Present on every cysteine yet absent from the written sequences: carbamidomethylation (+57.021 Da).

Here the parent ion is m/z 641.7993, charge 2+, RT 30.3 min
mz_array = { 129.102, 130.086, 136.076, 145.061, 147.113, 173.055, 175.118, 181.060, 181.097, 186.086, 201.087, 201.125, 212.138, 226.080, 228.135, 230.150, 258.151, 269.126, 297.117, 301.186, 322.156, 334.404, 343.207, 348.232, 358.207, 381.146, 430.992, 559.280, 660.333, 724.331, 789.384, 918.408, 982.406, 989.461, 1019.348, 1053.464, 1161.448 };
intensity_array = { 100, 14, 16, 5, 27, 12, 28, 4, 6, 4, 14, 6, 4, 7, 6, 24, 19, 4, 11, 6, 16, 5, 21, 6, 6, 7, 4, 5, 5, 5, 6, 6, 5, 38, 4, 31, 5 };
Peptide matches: {"TKAEESLSDM(ox)R": 0.99}
Modified residues: oxidation on M10; Chemical formula: C50H87N15O22S; Mass error: -2.4 ppm; Share of listed intensity explained: 26%; Bonds covered: 5 of 10; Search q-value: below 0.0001; Source protein: Ankycorbin (Rai14, Q5U312); Organism: Rattus norvegicus
Fragment assignments:
* 175.12 = y1
* 212.14 = b2-18
* 230.15 = b2
* 301.19 = b3
* 322.16 = y2
* 559.28 = b5
* 660.33 = y6-64
* 724.33 = y6
* 982.41 = y8
* 1053.46 = y9

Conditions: Sample from Rattus norvegicus. The study asks how sympathetic neurons affect cardiomyocyte network dynamics and conduction, using neonatal rat cardiomyocyte monocultures and sympathetic stellate neuron–cardiomyocyte co-cultures. Label-free proteomics compared co-cultures with myocyte monocultures. Only the co-culture runs are in this set. The digestion used trypsin. For these measurements the instrument was Q Exactive.